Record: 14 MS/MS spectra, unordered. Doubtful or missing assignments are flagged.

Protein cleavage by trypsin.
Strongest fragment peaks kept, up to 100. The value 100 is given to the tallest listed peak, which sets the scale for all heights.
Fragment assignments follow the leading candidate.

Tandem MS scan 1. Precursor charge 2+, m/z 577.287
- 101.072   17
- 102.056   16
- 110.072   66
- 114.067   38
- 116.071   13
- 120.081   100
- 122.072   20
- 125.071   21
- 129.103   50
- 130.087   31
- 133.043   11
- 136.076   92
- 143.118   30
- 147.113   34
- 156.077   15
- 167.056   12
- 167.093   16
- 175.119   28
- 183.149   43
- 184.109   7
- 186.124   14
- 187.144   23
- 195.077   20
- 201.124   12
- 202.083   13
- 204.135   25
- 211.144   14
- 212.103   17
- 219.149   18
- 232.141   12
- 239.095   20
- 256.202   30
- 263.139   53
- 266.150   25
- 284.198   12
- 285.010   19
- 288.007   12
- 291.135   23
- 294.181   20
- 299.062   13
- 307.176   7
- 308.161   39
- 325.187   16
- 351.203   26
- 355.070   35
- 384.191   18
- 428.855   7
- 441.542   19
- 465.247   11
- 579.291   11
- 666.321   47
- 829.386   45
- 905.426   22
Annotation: 120.081 -> F immonium, 129.103 -> y1-H2O, 130.087 -> y1-NH3, 136.076 -> Y immonium, 147.113 -> y1, 184.109 -> a2, 186.124 -> y2-H2O, 195.077 -> b2-NH3, 204.135 -> y2, 212.103 -> b2, 307.176 -> b3-H2O, 308.161 -> b3-NH3, 325.187 -> b3, 351.203 -> y3, 465.247 -> y4, 579.291 -> y5, 666.321 -> y6, 829.386 -> y7
Matches:
  NPIYSNNFGK - near certain
Monoisotopic mass: 1152.5564 Da; Cleavages seen: 8 of 9; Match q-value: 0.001; Observed mass: 1152.559 Da

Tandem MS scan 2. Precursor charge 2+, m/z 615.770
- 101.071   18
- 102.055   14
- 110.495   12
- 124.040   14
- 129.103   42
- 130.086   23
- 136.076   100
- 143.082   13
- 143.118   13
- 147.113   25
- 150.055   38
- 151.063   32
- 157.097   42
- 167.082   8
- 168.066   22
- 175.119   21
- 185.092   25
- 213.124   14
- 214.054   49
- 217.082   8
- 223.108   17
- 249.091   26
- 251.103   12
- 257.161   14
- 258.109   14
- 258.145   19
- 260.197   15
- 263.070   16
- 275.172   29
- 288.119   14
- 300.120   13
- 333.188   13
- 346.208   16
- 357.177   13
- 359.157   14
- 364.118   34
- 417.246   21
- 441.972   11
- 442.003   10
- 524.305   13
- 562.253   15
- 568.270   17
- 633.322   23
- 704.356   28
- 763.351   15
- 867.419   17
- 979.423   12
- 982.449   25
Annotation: 101.071 -> Q immonium, 129.103 -> y1-H2O, 130.086 -> y1-NH3, 136.076 -> Y immonium, 147.113 -> y1, 185.092 -> b2-CH4SO, 249.091 -> b2, 257.161 -> y2-H2O, 258.109 -> DAA internal, 258.145 -> y2-NH3, 275.172 -> y2, 288.119 -> ATD internal, 300.120 -> b3-CH4SO, 346.208 -> y3, 359.157 -> ATDA internal, 364.118 -> b3, 417.246 -> y4, 633.322 -> y6, 704.356 -> y7, 867.419 -> y8, 982.449 -> y9
Matches:
  TM(ox)DYATDAAQK - near certain
Monoisotopic mass: 1229.5234 Da; Cleavages seen: 8 of 10; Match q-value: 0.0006; Observed mass: 1229.525 Da

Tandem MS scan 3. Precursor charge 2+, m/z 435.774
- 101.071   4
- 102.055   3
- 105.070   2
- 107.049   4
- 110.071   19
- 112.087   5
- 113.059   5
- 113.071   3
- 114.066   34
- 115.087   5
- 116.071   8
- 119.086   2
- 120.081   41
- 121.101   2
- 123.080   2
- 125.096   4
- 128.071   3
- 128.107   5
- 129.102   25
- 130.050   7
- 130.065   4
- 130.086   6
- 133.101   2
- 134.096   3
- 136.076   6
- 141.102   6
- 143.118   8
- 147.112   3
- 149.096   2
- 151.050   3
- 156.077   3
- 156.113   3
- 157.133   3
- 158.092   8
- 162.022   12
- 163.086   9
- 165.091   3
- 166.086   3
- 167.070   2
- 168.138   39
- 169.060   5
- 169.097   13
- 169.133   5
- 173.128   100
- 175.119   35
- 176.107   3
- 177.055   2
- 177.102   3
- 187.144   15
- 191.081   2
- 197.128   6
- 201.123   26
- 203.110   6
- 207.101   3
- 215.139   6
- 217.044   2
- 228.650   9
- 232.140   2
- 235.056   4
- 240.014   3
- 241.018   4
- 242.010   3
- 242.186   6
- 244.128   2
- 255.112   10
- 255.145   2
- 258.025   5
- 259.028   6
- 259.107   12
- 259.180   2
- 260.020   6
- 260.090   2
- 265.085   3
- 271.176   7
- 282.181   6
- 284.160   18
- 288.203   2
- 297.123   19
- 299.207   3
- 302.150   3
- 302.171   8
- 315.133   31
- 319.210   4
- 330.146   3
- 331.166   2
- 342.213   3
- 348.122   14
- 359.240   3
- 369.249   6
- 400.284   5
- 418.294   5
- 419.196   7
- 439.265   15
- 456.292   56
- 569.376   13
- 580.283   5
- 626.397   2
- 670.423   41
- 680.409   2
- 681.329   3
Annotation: 112.087 -> R-NH3 immonium, 158.092 -> y1-NH3, 175.119 -> y1, 187.144 -> a2, 197.128 -> b2-H2O, 215.139 -> b2, 228.650 -> y4++, 271.176 -> y2-NH3, 282.181 -> LAP internal, 284.160 -> b3-H2O, 288.203 -> y2, 302.171 -> b3, 439.265 -> y4-NH3, 456.292 -> y4, 569.376 -> y5
Matches:
  TLSLAPLR - toss-up
  TLSLPALR - long shot
These differ by one swap of neighbours.
Observed mass: 869.533 Da

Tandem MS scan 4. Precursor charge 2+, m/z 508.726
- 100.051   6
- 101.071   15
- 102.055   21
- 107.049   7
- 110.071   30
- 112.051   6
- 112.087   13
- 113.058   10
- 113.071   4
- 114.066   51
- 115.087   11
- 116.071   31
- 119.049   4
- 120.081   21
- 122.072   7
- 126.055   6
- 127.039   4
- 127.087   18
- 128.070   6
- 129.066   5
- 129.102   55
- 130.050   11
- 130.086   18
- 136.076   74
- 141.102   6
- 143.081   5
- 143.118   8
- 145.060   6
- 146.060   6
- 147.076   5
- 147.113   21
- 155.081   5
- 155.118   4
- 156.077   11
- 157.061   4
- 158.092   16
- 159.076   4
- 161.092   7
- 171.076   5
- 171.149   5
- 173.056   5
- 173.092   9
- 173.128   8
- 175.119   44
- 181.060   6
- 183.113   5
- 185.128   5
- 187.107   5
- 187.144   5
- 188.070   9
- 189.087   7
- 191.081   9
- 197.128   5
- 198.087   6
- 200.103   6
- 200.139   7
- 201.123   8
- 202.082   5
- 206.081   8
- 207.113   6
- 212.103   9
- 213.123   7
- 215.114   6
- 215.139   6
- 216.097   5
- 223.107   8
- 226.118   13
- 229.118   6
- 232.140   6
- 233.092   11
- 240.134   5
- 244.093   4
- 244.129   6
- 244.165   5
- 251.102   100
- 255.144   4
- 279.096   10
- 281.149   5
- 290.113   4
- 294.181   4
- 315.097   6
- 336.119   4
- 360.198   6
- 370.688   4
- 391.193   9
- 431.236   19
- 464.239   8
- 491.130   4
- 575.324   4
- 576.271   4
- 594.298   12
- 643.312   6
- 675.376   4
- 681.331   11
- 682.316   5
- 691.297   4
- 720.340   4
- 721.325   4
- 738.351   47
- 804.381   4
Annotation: 101.071 -> Q immonium, 112.087 -> R-NH3 immonium, 136.076 -> Y immonium, 158.092 -> y1-NH3, 175.119 -> y1, 215.114 -> y2-NH3, 232.140 -> y2, 251.102 -> a2, 279.096 -> b2, 336.119 -> b3, 360.198 -> y3, 431.236 -> y4, 594.298 -> y5, 681.331 -> y6, 720.340 -> y7-H2O, 721.325 -> y7-NH3, 738.351 -> y7
Matches:
  DYGSYAQGR - very likely
Monoisotopic mass: 1015.4359 Da; Cleavages seen: 7 of 8; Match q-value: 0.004; Observed mass: 1015.437 Da

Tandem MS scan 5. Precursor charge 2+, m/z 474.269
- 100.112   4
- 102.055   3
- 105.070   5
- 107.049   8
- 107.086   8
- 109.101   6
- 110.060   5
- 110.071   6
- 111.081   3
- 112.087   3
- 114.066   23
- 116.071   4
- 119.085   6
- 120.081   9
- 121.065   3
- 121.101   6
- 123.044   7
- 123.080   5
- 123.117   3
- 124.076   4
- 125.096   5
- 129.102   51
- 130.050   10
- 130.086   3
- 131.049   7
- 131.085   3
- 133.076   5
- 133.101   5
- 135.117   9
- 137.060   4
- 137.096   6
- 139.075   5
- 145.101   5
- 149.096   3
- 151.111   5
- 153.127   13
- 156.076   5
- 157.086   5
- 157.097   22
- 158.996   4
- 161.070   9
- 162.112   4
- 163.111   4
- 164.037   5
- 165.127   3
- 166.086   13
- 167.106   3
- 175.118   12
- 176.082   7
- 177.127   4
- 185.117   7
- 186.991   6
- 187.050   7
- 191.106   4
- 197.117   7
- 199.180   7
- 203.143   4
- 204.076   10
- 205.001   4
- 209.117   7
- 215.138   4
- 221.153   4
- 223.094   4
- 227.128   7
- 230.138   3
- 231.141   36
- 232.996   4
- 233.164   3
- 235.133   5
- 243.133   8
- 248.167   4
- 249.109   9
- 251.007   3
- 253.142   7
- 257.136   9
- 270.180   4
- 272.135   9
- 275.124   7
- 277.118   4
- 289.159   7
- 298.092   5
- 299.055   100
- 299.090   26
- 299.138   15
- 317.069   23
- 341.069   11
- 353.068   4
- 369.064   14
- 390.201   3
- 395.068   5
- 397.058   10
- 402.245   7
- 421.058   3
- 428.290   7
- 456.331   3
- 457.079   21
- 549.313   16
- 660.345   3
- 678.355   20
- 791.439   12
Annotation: 102.055 -> E immonium, 112.087 -> R-NH3 immonium, 120.081 -> F immonium, 129.102 -> a2, 157.097 -> b2, 175.118 -> y1, 270.180 -> b3, 549.313 -> y4, 678.355 -> y5, 791.439 -> y6
Matches:
  VGIENFIR - likely
Observed mass: 946.523 Da

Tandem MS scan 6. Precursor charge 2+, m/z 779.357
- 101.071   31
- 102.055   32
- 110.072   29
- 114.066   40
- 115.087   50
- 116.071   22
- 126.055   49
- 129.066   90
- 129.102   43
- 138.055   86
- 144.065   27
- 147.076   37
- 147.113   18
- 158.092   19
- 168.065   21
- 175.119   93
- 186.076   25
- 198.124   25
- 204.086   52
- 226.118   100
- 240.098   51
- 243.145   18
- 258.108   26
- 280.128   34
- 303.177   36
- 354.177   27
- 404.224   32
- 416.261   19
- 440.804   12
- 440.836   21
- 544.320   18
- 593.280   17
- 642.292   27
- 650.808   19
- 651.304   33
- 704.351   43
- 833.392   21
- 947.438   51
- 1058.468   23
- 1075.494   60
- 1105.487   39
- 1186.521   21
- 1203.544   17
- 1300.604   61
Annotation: 101.071 -> Q immonium, 102.055 -> a1, 158.092 -> y1-NH3, 175.119 -> y1, 198.124 -> QP-CO internal, 226.118 -> QP internal, 240.098 -> b2-H2O, 258.108 -> b2, 303.177 -> y2, 354.177 -> QPQ internal, 416.261 -> y3, 544.320 -> y4, 642.292 -> y10-NH3++, 650.808 -> y10++, 704.351 -> y5, 833.392 -> y6, 947.438 -> y7, 1058.468 -> y8-NH3, 1075.494 -> y8, 1186.521 -> y9-NH3, 1203.544 -> y9, 1300.604 -> y10
Matches:
  EQPQQNEC(cam)QIQR - near certain
Monoisotopic mass: 1556.7002 Da; Cleavages seen: 10 of 11; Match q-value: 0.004; Observed mass: 1556.699 Da

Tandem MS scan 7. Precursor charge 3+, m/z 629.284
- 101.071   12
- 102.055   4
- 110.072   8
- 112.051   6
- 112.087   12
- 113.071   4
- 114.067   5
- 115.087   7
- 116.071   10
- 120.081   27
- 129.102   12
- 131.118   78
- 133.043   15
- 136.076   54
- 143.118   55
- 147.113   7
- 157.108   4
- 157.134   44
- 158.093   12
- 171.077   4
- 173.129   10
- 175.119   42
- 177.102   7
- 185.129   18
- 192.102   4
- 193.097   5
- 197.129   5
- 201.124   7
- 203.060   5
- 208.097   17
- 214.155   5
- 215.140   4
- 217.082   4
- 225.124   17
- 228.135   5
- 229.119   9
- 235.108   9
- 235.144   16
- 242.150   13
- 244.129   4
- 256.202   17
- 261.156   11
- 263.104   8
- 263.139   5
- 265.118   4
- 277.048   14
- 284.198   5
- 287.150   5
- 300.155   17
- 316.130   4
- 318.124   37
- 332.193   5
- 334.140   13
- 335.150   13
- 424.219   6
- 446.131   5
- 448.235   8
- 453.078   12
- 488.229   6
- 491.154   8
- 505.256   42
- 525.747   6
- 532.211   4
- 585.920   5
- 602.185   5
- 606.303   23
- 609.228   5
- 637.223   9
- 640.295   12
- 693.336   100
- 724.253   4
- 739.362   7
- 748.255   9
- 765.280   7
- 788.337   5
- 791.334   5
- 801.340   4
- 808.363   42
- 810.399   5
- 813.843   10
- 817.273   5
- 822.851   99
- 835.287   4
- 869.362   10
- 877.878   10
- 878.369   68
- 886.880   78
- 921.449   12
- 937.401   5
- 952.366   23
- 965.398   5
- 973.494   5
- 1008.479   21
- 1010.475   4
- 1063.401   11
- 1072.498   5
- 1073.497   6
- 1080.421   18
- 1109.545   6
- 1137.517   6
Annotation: 101.071 -> Q immonium, 102.055 -> E immonium, 112.087 -> R-NH3 immonium, 157.108 -> y1-H2O, 158.093 -> y1-NH3, 175.119 -> y1, 488.229 -> b4, 791.334 -> b7, 878.369 -> b8, 921.449 -> y8, 937.401 -> a9, 965.398 -> b9, 1008.479 -> y9
Matches:
  RSM(ox)PESSSSTEQVMGTR - long shot
Observed mass: 1884.830 Da

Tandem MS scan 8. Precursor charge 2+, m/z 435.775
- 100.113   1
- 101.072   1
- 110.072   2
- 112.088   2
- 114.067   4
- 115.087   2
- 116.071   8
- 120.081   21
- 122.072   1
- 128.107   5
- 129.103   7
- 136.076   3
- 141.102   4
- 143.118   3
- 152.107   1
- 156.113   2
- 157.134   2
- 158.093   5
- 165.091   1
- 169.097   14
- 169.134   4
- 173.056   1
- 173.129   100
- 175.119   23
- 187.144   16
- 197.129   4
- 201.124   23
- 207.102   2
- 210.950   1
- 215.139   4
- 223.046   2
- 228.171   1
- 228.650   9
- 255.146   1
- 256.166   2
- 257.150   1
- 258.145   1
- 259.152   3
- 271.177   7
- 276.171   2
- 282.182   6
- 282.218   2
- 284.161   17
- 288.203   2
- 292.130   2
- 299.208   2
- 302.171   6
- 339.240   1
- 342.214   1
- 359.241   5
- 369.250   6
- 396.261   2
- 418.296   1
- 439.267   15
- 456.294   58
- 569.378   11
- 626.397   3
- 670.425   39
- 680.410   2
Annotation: 112.088 -> R-NH3 immonium, 158.093 -> y1-NH3, 175.119 -> y1, 187.144 -> a2, 197.129 -> b2-H2O, 215.139 -> b2, 228.650 -> y4++, 271.177 -> y2-NH3, 282.182 -> LAP internal, 284.161 -> b3-H2O, 288.203 -> y2, 302.171 -> b3, 439.267 -> y4-NH3, 456.294 -> y4, 569.378 -> y5
Matches:
  TLSLAPLR - long shot
  TLSLPALR - long shot
These differ by one swap of neighbours.
Observed mass: 869.535 Da

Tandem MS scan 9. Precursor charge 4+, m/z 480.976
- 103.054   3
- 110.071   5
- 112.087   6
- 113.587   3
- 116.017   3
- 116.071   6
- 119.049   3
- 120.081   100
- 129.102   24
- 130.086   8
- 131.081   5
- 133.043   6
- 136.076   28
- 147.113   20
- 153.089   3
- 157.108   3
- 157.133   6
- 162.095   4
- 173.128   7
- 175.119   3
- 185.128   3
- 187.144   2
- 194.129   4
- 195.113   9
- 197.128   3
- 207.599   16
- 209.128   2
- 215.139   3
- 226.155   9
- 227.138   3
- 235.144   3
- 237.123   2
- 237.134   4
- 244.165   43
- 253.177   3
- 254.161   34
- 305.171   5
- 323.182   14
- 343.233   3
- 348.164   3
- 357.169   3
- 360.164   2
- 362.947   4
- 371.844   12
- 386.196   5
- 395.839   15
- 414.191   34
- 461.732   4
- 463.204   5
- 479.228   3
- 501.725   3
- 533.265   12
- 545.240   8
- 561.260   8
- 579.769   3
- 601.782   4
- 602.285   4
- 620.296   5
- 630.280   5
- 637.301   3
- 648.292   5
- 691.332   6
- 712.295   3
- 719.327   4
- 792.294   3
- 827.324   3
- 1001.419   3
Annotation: 129.102 -> y1-H2O, 130.086 -> y1-NH3, 147.113 -> y1, 360.164 -> y6++, 533.265 -> y4, 601.782 -> b11++, 602.285 -> b11++ isotope, 630.280 -> y5-H2O, 637.301 -> b12++, 648.292 -> y5, 719.327 -> y6
Matches:
  AEKEGLKEGEMADEEQK - likely
Observed mass: 1919.875 Da

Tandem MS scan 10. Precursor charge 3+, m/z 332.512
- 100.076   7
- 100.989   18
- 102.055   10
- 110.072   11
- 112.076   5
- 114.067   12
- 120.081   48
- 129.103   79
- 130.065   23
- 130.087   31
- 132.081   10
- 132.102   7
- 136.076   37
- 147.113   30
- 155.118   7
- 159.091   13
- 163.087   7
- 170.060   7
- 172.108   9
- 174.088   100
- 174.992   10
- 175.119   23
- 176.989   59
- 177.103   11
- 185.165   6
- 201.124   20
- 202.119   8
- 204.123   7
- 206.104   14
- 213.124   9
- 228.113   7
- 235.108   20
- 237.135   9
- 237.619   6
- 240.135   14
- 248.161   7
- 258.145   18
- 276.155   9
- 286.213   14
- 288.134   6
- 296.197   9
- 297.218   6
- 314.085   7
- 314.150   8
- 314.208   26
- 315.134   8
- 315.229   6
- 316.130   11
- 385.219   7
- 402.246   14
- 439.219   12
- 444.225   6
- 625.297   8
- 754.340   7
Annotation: 102.055 -> E immonium, 129.103 -> y1-H2O, 130.087 -> y1-NH3, 136.076 -> Y immonium, 147.113 -> y1, 159.091 -> W immonium, 258.145 -> y2-H2O, 276.155 -> y2, 439.219 -> y3, 625.297 -> y4, 754.340 -> y5
Matches:
  IKEWYEK - very likely
Monoisotopic mass: 994.5124 Da; Cleavages seen: 5 of 6; Observed mass: 994.514 Da

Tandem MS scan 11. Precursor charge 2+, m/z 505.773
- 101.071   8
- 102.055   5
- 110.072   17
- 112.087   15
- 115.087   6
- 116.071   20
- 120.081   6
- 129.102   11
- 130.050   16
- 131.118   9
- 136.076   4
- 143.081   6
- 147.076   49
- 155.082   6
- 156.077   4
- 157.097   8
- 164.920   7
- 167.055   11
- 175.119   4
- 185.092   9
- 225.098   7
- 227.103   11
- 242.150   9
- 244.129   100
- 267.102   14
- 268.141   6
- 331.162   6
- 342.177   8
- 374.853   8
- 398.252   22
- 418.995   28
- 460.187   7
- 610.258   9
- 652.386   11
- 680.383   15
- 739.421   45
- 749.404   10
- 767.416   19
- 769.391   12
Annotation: 112.087 -> R-NH3 immonium, 136.076 -> Y immonium, 175.119 -> y1, 227.103 -> b2-NH3, 244.129 -> b2, 331.162 -> b3, 680.383 -> y5, 767.416 -> y6
Matches:
  DKSVRYSR - toss-up
Observed mass: 1009.531 Da

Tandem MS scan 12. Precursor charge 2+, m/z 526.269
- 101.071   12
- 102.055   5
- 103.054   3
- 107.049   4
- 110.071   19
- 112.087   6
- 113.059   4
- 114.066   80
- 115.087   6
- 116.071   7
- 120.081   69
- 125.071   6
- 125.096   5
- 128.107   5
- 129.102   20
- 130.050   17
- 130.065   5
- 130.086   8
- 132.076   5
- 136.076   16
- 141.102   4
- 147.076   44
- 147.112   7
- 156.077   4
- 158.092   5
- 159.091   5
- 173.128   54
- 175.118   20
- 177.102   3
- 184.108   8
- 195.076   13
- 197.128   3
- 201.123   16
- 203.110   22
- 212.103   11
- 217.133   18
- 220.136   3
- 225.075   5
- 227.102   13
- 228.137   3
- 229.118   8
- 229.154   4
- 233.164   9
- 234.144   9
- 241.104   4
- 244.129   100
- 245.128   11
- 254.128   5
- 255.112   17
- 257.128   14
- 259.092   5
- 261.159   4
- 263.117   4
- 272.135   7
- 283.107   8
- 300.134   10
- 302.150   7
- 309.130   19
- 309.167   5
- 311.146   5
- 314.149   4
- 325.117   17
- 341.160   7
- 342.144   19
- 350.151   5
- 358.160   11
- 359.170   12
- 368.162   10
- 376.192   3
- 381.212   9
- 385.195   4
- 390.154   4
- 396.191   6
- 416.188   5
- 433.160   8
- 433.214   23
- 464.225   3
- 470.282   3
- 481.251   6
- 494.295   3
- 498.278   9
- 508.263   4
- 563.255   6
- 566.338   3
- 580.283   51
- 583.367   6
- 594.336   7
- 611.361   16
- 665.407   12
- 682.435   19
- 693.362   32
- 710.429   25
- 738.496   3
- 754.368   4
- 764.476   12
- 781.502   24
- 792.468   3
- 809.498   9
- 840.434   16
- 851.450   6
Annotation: 112.087 -> R-NH3 immonium, 120.081 -> F immonium, 158.092 -> y1-NH3, 175.118 -> y1, 184.108 -> a2, 195.076 -> b2-NH3, 212.103 -> b2, 272.135 -> y2-NH3, 341.160 -> b3-H2O, 342.144 -> b3-NH3, 359.170 -> b3, 376.192 -> y3, 416.188 -> y4-NH3, 433.214 -> y4, 563.255 -> y5-NH3, 580.283 -> y5, 693.362 -> y6, 840.434 -> y7
Matches:
  NPFLFGSNR - very likely
Monoisotopic mass: 1050.5247 Da; Cleavages seen: 6 of 8; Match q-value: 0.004; Observed mass: 1050.523 Da

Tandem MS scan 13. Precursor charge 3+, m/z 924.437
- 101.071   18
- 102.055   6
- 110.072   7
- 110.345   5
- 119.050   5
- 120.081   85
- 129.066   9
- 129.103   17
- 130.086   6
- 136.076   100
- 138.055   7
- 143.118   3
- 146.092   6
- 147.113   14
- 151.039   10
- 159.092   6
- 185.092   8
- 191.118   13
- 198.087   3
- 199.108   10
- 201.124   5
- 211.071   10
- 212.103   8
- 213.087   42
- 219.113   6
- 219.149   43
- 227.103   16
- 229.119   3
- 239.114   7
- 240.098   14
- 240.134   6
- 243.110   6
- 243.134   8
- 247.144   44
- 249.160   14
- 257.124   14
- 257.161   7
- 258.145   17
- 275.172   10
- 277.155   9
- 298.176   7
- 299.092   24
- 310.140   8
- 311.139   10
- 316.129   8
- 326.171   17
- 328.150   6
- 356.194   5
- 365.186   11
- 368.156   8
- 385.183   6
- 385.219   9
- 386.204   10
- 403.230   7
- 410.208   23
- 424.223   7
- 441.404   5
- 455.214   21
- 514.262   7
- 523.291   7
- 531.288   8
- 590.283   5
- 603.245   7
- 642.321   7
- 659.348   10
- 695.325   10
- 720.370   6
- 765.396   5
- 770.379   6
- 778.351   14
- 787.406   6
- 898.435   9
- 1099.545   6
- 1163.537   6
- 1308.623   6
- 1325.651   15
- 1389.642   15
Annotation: 101.071 -> Q immonium, 102.055 -> E immonium, 120.081 -> F immonium, 129.066 -> AG internal, 129.103 -> y1-H2O, 130.086 -> y1-NH3, 136.076 -> Y immonium, 147.113 -> y1, 185.092 -> PD-CO internal, 199.108 -> PE-CO internal, 201.124 -> DI-CO internal, 212.103 -> NP internal, 213.087 -> PD internal, 219.149 -> a2, 227.103 -> PE internal, 229.119 -> DI internal, 243.110 -> AGN internal, 243.134 -> IE internal, 247.144 -> b2, 249.160 -> YL-CO internal, 257.124 -> QQ internal, 257.161 -> y2-H2O, 258.145 -> y2-NH3, 275.172 -> y2, 277.155 -> YL internal, 310.140 -> PET-H2O internal, 311.139 -> FY internal, 326.171 -> PDI internal, 328.150 -> PET internal, 356.194 -> LAGN internal, 385.183 -> QQQ internal, 385.219 -> y3-H2O, 386.204 -> y3-NH3, 403.230 -> y3, 410.208 -> b3, 424.223 -> FYL internal, 455.214 -> PDIE internal, 514.262 -> y4-NH3, 523.291 -> b4, 531.288 -> y4, 603.245 -> PETM(ox)Q internal, 642.321 -> y5-NH3, 659.348 -> y5, 695.325 -> y11++, 765.396 -> b7, 770.379 -> y6-NH3, 787.406 -> y6, 898.435 -> y7-NH3, 1099.545 -> y9-CH4SO, 1163.537 -> y9, 1325.651 -> y11-CH4SO, 1389.642 -> y11
Matches:
  VFYLAGNPDIEYPETM(ox)QQQQQQK - near certain
Monoisotopic mass: 2770.2908 Da; Cleavages seen: 12 of 22; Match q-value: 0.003; Observed mass: 2770.289 Da

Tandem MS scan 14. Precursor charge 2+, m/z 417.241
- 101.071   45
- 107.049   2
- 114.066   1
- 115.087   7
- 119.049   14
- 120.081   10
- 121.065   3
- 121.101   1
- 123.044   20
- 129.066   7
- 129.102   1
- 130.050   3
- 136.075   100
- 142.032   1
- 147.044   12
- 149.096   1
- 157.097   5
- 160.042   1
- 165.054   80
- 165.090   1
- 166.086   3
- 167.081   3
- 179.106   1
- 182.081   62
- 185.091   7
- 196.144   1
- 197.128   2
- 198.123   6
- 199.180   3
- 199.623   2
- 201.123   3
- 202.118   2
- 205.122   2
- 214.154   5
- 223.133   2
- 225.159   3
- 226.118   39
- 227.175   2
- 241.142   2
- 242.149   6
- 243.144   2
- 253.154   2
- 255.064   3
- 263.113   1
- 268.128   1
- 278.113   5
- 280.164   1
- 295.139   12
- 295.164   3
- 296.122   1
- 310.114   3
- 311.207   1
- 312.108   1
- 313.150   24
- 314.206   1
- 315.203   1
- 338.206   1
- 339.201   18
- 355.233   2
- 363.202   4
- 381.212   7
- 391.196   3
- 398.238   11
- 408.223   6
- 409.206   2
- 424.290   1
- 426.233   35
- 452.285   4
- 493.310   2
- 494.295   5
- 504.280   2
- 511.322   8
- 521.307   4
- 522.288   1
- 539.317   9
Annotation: -
Matches: unassigned
Observed mass: 832.467 Da